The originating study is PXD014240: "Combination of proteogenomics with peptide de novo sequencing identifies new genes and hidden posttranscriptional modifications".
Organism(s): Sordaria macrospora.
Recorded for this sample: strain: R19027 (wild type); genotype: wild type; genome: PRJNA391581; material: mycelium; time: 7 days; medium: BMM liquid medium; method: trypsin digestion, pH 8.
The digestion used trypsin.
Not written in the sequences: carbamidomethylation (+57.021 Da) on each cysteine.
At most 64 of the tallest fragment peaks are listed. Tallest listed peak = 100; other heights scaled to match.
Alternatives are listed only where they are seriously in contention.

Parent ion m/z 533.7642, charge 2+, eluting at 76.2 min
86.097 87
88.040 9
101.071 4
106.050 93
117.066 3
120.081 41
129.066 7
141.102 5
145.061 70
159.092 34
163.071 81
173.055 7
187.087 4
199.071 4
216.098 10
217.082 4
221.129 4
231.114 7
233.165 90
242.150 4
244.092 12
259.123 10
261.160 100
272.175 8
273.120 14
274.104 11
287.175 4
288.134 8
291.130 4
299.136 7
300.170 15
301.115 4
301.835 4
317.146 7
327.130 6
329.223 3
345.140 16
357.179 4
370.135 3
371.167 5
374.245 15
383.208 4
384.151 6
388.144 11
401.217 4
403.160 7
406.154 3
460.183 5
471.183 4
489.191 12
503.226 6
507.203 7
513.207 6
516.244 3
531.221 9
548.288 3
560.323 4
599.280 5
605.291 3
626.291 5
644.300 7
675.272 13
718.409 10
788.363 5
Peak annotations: {"106.050": "y(1) +S", "163.071": "y(2) +G", "291.130": "y(4) +GA", "406.154": "y(5) +D", "507.203": "y(6) +T", "261.160": "b(2) +IF", "374.245": "b(3) +I", "560.323": "b(4) +W", "88.040": "y(1)-H2O", "145.061": "y(2)-H2O", "216.098": "y(3)-H2O", "273.120": "y(4)-H2O", "388.144": "y(5)-H2O", "489.191": "y(6)-H2O", "675.272": "y(7)-H2O", "788.363": "y(8)-H2O", "233.165": "a(2)", "101.071": "GA-CO internal", "129.066": "GA internal", "173.055": "DG internal", "199.071": "TD-H2O internal", "217.082": "TD internal", "244.092": "DGA internal", "272.175": "IW-CO internal", "274.104": "TDG internal", "288.134": "WT internal", "300.170": "IW internal", "301.115": "DGAG internal", "345.140": "TDGA internal", "383.208": "IWT-H2O internal", "401.217": "IWT internal", "403.160": "WTD internal", "460.183": "WTDG internal", "516.244": "IWTD internal", "548.288": "FIWT internal", "86.097": "imm(L/I)", "120.081": "imm(F)", "159.092": "imm(W)"}
What it could be: {"IFIWTDGAGS": "99%"}
Molecular formula: C50H71N11O15; Backbone bonds with an ion: 7 of 9; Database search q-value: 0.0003; From protein: Peptide N-acetyl-beta-D-glucosaminyl asparaginase amidase A N-terminal domain-containing protein (SMACR_08359, A0A8S8ZKQ0); Residues: 504-513; Order not shown by the fragments: I1-F2, G7-A8